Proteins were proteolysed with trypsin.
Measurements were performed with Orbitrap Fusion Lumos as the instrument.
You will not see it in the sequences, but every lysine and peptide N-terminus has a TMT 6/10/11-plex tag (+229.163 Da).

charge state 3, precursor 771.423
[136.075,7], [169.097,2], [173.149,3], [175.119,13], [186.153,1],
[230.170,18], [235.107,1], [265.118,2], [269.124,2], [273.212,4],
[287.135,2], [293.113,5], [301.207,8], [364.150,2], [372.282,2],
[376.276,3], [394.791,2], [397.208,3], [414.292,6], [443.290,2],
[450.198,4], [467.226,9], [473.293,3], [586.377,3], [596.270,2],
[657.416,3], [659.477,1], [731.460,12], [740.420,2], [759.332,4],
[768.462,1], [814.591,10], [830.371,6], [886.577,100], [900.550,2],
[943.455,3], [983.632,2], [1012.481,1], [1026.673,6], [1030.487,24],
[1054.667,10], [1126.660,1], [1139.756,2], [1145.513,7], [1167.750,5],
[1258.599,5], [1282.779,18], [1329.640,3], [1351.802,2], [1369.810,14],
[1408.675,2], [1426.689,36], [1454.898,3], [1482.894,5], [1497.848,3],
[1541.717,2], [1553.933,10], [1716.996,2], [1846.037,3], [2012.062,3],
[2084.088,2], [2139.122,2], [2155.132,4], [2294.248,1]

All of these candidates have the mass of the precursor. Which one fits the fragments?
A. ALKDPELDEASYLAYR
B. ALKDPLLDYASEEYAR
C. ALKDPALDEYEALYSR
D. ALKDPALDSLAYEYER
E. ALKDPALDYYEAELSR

The answer is D, ALKDPALDSLAYEYER.

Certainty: secure, 99%
Peak labels: 136.075 -> imm(Y) | 169.097 -> int. PA | 175.119 -> y1 | 230.170 -> whole tag | 235.107 -> int. AY | 265.118 -> int. YE-CO | 273.212 -> a1 | 287.135 -> y2-NH3 | 293.113 -> int. YE | 301.207 -> b1 | 364.150 -> int. AYE | 397.208 -> int. DPAL | 414.292 -> b2 | 450.198 -> y3-NH3 | 467.226 -> y3 | 473.293 -> int. KD | 586.377 -> int. LKD | 596.270 -> y4 | 759.332 -> y5 | 768.462 -> b11-H2O^2 | 830.371 -> y6 | 886.577 -> b4 | 943.455 -> y7 | 983.632 -> b5 | 1012.481 -> y8-H2O | 1026.673 -> a6 | 1030.487 -> y8 | 1054.667 -> b6 | 1139.756 -> a7 | 1145.513 -> y9 | 1167.750 -> b7 | 1258.599 -> y10 | 1282.779 -> b8 | 1329.640 -> y11 | 1351.802 -> b9-H2O | 1369.810 -> b9 | 1408.675 -> y12-H2O | 1426.689 -> y12 | 1454.898 -> a10 | 1482.894 -> b10 | 1541.717 -> y13 | 1553.933 -> b11 | 1716.996 -> b12 | 1846.037 -> b13 | 2012.062 -> y15